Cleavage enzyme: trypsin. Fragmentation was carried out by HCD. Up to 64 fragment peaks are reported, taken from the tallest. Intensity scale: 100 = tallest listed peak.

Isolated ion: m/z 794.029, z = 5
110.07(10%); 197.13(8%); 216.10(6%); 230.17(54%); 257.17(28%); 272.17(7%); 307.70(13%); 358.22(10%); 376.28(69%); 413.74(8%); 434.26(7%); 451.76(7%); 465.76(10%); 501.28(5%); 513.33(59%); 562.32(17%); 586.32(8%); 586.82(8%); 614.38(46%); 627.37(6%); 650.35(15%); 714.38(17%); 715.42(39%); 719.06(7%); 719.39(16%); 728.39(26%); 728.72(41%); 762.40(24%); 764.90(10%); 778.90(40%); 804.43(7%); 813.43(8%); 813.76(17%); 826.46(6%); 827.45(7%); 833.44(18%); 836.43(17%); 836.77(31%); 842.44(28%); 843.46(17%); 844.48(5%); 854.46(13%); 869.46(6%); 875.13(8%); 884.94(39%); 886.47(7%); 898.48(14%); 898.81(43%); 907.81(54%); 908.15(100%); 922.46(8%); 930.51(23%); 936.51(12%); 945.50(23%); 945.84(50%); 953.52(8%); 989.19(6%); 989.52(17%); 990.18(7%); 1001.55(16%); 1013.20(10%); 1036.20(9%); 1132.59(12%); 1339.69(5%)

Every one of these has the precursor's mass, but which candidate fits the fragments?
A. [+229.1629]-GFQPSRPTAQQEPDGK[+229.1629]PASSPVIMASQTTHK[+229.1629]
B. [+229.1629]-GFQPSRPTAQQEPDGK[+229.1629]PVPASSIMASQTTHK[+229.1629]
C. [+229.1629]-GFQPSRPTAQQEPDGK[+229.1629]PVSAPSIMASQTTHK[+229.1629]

A = [+229.1629]-GFQPSRPTAQQEPDGK[+229.1629]PASSPVIMASQTTHK[+229.1629].

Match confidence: 99%
Fragment annotation:
- y(1), 376.28
- y(2), 513.33
- y(2)++, 257.17
- y(3), 614.38
- y(3)++, 307.70
- y(4), 715.42
- y(4)++, 358.22
- y(6), 930.51
- y(6)++, 465.76
- y(7), 1001.55
- y(7)++, 501.28
- y(8), 1132.59
- b(2), 434.26
- b(3), 562.32
- b(6)++, 451.76
- b(9)++, 586.32
- b(10)++, 650.35
- b(11)++, 714.38
- b(12)++, 778.90
- b(14)++, 884.94
- b(16)+++, 728.39
- b(19)+++, 813.43
- b(20)+++, 842.44
- b(22)+++, 907.81
- b(23)+++, 945.50
- b(24)+++, 989.19
- y(5)-NH3, 826.46
- y(5)-NH3++, 413.74
- int(PV), 197.13
- int(SQ), 216.10
- int(PDGK[+229.1629]), 627.37
- imm. H, 110.07
- cleaved tag, 230.17
- b(9)++ 13C, 586.82
- b(16)+++ 13C, 728.72
- b(19)+++ 13C, 813.76
- b(22)+++ 13C, 908.15
- b(23)+++ 13C, 945.84
- b(24)+++ 13C, 989.52